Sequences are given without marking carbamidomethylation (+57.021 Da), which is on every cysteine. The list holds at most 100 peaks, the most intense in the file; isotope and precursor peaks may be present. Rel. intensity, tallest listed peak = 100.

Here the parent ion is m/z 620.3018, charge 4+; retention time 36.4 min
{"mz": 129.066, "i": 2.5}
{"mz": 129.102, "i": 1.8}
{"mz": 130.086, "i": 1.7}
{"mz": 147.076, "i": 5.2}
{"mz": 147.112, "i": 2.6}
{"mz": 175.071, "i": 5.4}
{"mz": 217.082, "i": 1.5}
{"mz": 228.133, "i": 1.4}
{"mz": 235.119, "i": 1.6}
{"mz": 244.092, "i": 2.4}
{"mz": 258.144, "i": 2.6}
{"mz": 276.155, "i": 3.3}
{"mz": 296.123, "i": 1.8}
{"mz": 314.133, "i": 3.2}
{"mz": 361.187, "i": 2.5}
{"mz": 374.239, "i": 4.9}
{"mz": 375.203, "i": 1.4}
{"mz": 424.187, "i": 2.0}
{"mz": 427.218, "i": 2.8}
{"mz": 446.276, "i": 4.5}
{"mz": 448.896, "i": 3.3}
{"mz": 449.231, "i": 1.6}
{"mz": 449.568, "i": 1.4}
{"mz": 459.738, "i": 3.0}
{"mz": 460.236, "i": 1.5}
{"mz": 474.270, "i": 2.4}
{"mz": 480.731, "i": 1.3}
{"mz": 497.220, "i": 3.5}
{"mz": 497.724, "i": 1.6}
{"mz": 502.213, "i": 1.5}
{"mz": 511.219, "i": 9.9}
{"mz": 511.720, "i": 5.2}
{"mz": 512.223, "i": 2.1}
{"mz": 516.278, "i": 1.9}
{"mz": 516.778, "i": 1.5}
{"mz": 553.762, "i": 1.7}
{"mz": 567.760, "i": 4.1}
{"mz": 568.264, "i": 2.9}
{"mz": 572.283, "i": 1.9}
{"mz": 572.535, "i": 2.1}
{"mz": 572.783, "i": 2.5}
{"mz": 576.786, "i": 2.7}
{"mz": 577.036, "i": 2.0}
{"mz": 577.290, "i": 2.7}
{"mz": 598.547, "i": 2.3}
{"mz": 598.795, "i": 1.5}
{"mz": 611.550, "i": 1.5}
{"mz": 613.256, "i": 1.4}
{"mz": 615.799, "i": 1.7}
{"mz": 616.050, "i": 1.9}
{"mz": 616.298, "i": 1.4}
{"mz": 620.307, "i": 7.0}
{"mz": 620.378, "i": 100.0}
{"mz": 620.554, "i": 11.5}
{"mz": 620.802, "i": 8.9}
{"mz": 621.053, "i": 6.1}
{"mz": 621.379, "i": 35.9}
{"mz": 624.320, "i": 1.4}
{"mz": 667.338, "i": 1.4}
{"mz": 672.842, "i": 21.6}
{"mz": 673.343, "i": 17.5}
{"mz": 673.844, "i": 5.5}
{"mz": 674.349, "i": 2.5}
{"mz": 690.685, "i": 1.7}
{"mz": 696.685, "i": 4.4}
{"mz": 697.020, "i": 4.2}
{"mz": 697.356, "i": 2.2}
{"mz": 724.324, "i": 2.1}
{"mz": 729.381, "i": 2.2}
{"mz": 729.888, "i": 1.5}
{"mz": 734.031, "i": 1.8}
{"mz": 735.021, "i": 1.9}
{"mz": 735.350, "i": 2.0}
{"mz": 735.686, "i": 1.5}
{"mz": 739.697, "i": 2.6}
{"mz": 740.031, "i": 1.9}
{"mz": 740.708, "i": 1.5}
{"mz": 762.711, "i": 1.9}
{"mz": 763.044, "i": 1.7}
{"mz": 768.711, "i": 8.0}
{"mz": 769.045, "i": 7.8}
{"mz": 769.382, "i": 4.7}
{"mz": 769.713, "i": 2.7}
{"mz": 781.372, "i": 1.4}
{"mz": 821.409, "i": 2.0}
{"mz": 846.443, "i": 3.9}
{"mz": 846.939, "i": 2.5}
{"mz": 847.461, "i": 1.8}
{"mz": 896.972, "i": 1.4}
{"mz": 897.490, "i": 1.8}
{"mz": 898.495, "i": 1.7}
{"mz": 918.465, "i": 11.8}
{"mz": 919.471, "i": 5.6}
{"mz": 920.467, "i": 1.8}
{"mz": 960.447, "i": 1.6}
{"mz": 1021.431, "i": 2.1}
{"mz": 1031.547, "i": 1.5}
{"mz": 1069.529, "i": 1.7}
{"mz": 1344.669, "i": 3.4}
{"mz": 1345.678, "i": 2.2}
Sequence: SSSEASHTPHLPSELPPRYEEK (confidence 99%)
Modifications: none; Molecular formula: C107H164N30O38; Calculated monoisotopic mass: 2477.1823 Da; Bonds covered: 14 of 21; Source protein: Transmembrane protein 171 (TMEM171, Q8WVE6); Residues: 286-307; Protein's organism: Homo sapiens; Residues whose order the peaks leave open: A5-H7, P9-H10, S13-E14, P17-E20
Fragment annotation: y11++ at 672.842, y11++ 13C at 673.343, y7 at 918.465, b10++ at 511.219, y20+++ at 768.711, y20+++ 13C at 769.045, y7 13C at 919.471, y11++ 13C2 at 673.844, b2 at 175.071, b10++ 13C at 511.720, a2 at 147.076, y20+++ 13C2 at 769.382, y18+++ at 696.685, y18+++ 13C at 697.020, b11++ at 567.760, y14++ at 846.443, y11 at 1344.669, y11+++ at 448.896, y2 at 276.155, int(PSE) at 314.133, y7++ at 459.738, b11++ 13C at 568.264, int(LPSE) at 427.218, y20++++ 13C2 at 577.290, y20++++ at 576.786, y20+++ 13C3 at 769.713, y2-H2O at 258.144, y19+++ at 739.697, y1 at 147.112, y9-NH3++ 13C at 572.783, y14++ 13C at 846.939, y11++ 13C3 at 674.349, b3-H2O at 244.092, y21++++ at 598.547, y18+++ 13C2 at 697.356, y12++ at 729.381, y11 13C at 1345.678, b10 at 1021.431, b10++ 13C2 at 512.223, b14++ at 724.324, b20+++ 13C at 735.350, y20++++ 13C at 577.036, y6 at 821.409, precursor-NH3++++ at 616.050, y8++ at 516.278, y19+++ 13C at 740.031, b20+++ at 735.021, y9-NH3++ at 572.283, int(PSE-H2O) at 296.123, y1-H2O at 129.102, y7 13C2 at 920.467, precursor-H2O++++ at 615.799, y1-NH3 at 130.086, y11+++ 13C at 449.231, int(PH) at 235.119, b20+++ 13C2 at 735.686, int(SE) at 217.082, y12++ 13C at 729.888, y8 at 1031.547, y8++ 13C at 516.778, y21++++ 13C at 598.795, y7++ 13C at 460.236, b10-H2O++ at 502.213, precursor-NH3++++ 13C at 616.298, y10++ at 624.320, y15++ at 896.972, y11+++ 13C2 at 449.568

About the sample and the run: Organism: Homo sapiens. Peptide fragmentation: HCD.